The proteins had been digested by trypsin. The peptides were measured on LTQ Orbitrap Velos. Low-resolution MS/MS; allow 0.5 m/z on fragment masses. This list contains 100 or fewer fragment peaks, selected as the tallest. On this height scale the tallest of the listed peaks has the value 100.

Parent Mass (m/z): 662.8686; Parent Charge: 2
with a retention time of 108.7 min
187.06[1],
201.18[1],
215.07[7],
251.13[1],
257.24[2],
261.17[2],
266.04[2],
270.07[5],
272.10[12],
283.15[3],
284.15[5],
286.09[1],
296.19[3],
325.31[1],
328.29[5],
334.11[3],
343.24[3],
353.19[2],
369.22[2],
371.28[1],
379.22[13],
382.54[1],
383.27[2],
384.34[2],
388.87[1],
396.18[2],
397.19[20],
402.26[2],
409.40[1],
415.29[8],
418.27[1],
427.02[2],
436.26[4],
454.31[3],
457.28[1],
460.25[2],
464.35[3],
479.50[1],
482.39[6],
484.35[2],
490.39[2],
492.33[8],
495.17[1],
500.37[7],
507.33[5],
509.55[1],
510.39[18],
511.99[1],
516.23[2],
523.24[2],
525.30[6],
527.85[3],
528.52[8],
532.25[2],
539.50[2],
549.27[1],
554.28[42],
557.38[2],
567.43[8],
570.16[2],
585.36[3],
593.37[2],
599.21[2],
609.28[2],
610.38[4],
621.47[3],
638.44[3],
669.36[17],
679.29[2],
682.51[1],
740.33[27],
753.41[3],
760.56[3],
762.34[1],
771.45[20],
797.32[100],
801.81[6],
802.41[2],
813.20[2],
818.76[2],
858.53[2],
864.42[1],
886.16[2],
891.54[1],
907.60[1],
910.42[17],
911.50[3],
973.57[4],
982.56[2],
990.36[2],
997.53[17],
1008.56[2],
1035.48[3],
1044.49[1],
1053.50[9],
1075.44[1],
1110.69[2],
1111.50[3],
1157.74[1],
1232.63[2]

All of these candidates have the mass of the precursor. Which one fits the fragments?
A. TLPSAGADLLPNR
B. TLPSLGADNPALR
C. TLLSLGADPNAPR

Option C: TLLSLGADPNAPR. The counts of b and y ions that match are 3 for A, 7 for B and 18 for C.

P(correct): 0.99
Fragment annotation:
b2	215.07
y2	272.10
b3	328.29
y3	343.24
b4-H2O	397.19
b4	415.29
a5	500.37
b5-H2O	510.39
y5	554.28
b6-H2O	567.43
b6	585.36
b7-H2O	638.44
y6	669.36
y7	740.33
b8-H2O	753.41
b8	771.45
y8	797.32
y9	910.42
y9 isotope	911.50
b10	982.56
y10	997.53
b11-H2O	1035.48
b11	1053.50
y11	1110.69